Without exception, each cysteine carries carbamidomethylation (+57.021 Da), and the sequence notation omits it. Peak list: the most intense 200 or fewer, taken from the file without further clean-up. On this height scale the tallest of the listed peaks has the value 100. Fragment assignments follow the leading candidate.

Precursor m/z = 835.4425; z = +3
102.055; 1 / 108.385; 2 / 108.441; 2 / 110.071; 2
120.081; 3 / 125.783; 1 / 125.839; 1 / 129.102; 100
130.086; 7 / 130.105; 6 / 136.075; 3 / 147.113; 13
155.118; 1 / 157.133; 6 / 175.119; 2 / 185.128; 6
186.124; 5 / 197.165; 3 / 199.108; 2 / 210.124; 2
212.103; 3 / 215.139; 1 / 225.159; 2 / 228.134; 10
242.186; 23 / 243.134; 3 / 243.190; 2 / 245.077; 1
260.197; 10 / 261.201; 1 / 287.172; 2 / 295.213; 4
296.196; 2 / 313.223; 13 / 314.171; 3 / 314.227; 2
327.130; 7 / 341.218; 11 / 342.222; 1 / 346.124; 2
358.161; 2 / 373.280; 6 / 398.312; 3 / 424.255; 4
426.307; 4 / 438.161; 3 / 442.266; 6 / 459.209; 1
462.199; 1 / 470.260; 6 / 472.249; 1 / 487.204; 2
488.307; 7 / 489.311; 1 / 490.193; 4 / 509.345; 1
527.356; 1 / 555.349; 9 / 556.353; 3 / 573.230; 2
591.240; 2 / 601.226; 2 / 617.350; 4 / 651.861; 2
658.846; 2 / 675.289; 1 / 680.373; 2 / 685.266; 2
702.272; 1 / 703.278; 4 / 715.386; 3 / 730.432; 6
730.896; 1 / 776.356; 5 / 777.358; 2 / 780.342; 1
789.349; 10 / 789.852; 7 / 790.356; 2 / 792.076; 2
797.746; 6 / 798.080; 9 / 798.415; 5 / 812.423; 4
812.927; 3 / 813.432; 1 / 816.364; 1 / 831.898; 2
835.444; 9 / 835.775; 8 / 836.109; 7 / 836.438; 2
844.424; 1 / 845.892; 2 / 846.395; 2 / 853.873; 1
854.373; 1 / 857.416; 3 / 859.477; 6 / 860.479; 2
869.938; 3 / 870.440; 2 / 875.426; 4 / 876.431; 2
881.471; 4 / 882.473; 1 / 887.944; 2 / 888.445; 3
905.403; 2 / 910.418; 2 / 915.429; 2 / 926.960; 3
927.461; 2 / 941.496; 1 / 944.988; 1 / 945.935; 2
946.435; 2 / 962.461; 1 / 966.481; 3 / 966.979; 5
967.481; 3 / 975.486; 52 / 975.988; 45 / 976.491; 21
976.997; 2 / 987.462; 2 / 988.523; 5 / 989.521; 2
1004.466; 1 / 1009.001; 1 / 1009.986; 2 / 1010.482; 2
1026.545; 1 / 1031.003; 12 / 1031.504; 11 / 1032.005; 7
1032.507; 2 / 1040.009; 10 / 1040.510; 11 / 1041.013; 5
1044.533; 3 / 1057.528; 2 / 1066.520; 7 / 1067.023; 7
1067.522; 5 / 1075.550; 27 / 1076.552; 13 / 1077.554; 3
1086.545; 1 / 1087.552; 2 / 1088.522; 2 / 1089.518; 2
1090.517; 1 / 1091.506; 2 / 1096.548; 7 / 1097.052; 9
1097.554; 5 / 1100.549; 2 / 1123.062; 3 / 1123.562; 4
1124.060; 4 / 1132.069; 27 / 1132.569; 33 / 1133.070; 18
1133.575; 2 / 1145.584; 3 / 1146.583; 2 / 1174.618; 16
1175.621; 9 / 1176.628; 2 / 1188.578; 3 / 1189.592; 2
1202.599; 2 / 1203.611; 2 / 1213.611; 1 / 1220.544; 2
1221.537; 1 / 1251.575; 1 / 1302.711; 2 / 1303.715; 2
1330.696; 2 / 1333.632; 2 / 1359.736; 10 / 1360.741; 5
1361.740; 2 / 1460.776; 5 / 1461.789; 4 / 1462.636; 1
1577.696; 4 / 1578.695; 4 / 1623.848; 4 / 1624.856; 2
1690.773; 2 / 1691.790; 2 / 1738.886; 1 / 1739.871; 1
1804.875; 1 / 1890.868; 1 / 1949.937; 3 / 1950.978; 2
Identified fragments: 147.113 y1 +K; 260.197 y2 +I; 373.280 y3 +I; 488.307 y4 +D; 617.350 y5 +E; 730.432 y6 +I; 859.477 y7 +E; 988.523 y8 +E; 1075.550 y9 +S; 1174.618 y10 +V; 1302.711 y11 +K; 651.861 y11(2+); 1359.736 y12 +G; 680.373 y12(2+); 1460.776 y13 +T; 730.896 y13(2+); 1623.848 y14 +Y; 812.423 y14(2+); 1738.886 y15 +D; 869.938 y15(2+); 926.960 y16(2+) +N; 975.486 y17(2+) +P; 1040.009 y18(2+) +E; 1096.548 y19(2+) +I; 1132.069 y20(2+) +A; 797.746 y21(3+) +K; 242.186 b2 +LK; 313.223 b3 +A; 426.307 b4 +I; 555.349 b5 +E; 881.471 b8 +PND; 1044.533 b9 +Y; 1145.584 b10 +T; 1202.599 b11 +G; 1330.696 b12 +K; 715.386 b13(2+) +V; 887.944 b16(2+) +SEE; 1009.001 b18(2+) +IE; 1066.520 b19(2+) +D; 1123.062 b20(2+) +I; 129.102 y1-18; 130.086 y1-17; 966.481 y17-18(2+); 966.979 y17-17(2+); 1031.003 y18-18(2+); 1087.552 y19-18(2+); 1123.562 y20-17(2+); 225.159 b2-17; 295.213 b3-18; 296.196 b3-17; 398.312 a4; 527.356 a5; 835.444 precursor(3+); 157.133 int(AI-28); 185.128 int(AI); 186.124 int(GK); 212.103 int(PN); 215.139 int(IE-28); 243.134 int(IE); 245.077 int(ED); 287.172 int(TGK); 314.171 int(AIE); 327.130 int(PND); 346.124 int(SEE); 358.161 int(IED); 442.266 int(KAIE); 459.209 int(SEEI); 487.204 int(EIED); 490.193 int(PNDY); 591.240 int(PNDYT); 102.055 imm(E); 136.075 imm(Y); 130.105 y1-18 iso1; 243.190 b2 iso1; 261.201 y2 iso1; 314.227 b3 iso1; 489.311 y4 iso1; 556.353 b5 iso1; 798.080 y21(3+) iso1; 798.415 y21(3+) iso2; 812.927 y14(2+) iso1; 813.432 y14(2+) iso2; 835.775 precursor(3+) iso1; 836.109 precursor(3+) iso2; 836.438 precursor(3+) iso3; 860.479 y7 iso1; 870.440 y15(2+) iso1; 882.473 b8 iso1; 888.445 b16(2+) iso1; 927.461 y16(2+) iso1; 967.481 y17-17(2+) iso1; 975.988 y17(2+) iso1; 976.491 y17(2+) iso2; 976.997 y17(2+) iso3; 989.521 y8 iso1; 1031.504 y18-18(2+) iso1; 1032.005 y18-18(2+) iso2; 1032.507 y18-18(2+) iso3; 1040.510 y18(2+) iso1; 1041.013 y18(2+) iso2; 1067.023 b19(2+) iso1; 1067.522 b19(2+) iso2; 1076.552 y9 iso1; 1077.554 y9 iso2; 1097.052 y19(2+) iso1; 1097.554 y19(2+) iso2; 1124.060 y20-17(2+) iso1; 1132.569 y20(2+) iso1; 1133.070 y20(2+) iso2; 1133.575 y20(2+) iso3; 1146.583 b10 iso1; 1175.621 y10 iso1; 1176.628 y10 iso2; 1203.611 b11 iso1; 1303.715 y11 iso1; 1360.741 y12 iso1; 1361.740 y12 iso2; 1461.789 y13 iso1; 1624.856 y14 iso1
Matches: {"LKAIEPNDYTGKVSEEIEDIIK": 0.99}
Mods: none; Chemical formula: C111H182N26O39; Calculated mass: 2503.3058 Da; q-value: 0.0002; From protein: Gamma-glutamylcyclotransferase (GGCT, O75223); Location: 160-181

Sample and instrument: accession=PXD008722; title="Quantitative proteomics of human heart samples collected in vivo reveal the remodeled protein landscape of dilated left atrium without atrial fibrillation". Sample species: Homo sapiens. Sample conditions: material: right atrium biopsy; clinical group: mitral valve regurgitation; fraction: 1. The digesting enzyme was trypsin. The fragmentation method was HCD, and the measurements were made on Q Exactive.